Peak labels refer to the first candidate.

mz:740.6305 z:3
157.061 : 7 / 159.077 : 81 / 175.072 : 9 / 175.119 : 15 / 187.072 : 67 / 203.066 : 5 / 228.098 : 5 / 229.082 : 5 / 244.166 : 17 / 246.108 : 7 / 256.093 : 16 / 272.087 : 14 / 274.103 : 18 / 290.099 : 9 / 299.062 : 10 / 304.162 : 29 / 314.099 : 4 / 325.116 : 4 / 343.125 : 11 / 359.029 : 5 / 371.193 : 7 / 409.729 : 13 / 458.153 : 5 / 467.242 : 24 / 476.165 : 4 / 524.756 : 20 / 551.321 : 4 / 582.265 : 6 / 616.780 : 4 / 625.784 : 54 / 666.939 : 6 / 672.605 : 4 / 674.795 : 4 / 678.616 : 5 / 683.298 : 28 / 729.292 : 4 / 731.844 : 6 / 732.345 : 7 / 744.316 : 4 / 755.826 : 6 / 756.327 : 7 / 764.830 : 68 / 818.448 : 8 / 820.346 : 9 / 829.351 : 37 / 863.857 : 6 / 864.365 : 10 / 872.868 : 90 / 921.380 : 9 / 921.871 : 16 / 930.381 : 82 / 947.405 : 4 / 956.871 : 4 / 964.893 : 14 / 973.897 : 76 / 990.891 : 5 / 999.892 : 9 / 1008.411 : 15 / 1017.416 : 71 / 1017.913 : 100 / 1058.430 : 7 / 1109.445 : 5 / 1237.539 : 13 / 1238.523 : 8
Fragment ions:
ion	m/z
y1 +R	175.119
y2 +E	304.162
y6	818.448
y6(2+)	409.729
y7(2+) +D	467.242
y8(2+) +D	524.756
y9(2+) +D	582.265
y10(2+) +S	625.784
y11(2+) +D	683.298
y12(2+) +Y	764.830
y13(2+) +E	829.351
y14(2+) +S	872.868
y15(2+) +D	930.381
y16(2+) +S	973.897
y17(2+) +S	1017.416
b2 +DA	187.072
b3 +S	274.103
b5 +SD	476.165
y10-H2O(2+)	616.780
y12-H2O(2+)	755.826
y13-H2O(2+)	820.346
y14-H2O(2+)	863.857
y15-H2O(2+)	921.380
y15-NH3(2+)	921.871
y16-H2O(2+)	964.893
y17-H2O(2+)	1008.411
b3-H2O	256.093
b4-H2O	343.125
b5-H2O	458.153
a2	159.077
a3	246.108
int(SS-H2O)	157.061
int(SS)	175.072
int(SD)	203.066
int(SSD-H2O)	272.087
int(SSD)	290.099
y12-H2O(2+) 13C	756.327
y14-H2O(2+) 13C	864.365
y17(2+) 13C	1017.913
Peptide: DASSDSEYDSDDDRTKEER, probability 0.99
Formula: C85H130N26O44
Calculated monoisotopic mass: 2218.8734 Da
Matched intensity: 87%
Cleavages seen: 14 of 18
Neutral mass: 2218.870 Da
Order not fixed by the main ion series: D1-A2, R14-E17

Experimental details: The biological material was derived from Mus musculus. The sample: strain: B16F10; material: cells; genotype: stable expression of TurboID-MFN2; extract: streptavidin pull-down of biotinylated proteins. Digestion: trypsin. Mass spectrometer: Q Exactive. Fragmentation method: HCD.